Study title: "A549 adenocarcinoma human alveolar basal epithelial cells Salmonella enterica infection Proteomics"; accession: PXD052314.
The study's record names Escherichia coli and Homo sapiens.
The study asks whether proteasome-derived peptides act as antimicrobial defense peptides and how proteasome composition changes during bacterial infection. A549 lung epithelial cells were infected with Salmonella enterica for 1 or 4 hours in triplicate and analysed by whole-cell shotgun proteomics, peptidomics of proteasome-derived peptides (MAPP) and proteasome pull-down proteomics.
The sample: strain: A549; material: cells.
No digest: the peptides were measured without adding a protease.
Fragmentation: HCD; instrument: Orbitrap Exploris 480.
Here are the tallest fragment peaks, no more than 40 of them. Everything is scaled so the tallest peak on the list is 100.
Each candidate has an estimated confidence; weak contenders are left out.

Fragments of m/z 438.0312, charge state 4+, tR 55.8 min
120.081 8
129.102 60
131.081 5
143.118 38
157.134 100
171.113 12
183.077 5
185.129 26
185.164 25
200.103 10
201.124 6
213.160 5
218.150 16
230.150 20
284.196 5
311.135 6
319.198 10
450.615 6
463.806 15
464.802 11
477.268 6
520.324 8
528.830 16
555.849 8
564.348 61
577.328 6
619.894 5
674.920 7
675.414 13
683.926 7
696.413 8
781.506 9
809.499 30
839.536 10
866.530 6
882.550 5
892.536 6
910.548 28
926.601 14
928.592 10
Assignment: GLLVQQALPKAKLKEI
Posterior probability: 0.90
PTMs: none
Formula: C81H145N21O21
Matched intensity: 22%
Bond coverage: 6 of 15
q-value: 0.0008
Annotation: y8 = 926.601 | y8++ = 463.806 | y11++ = 619.894 | y12++ = 683.926 | b2 = 171.113 | b3 = 284.196 | b15++ = 809.499 | y12-H2O++ = 674.920 | y12-NH3++ = 675.414 | a2 = 143.118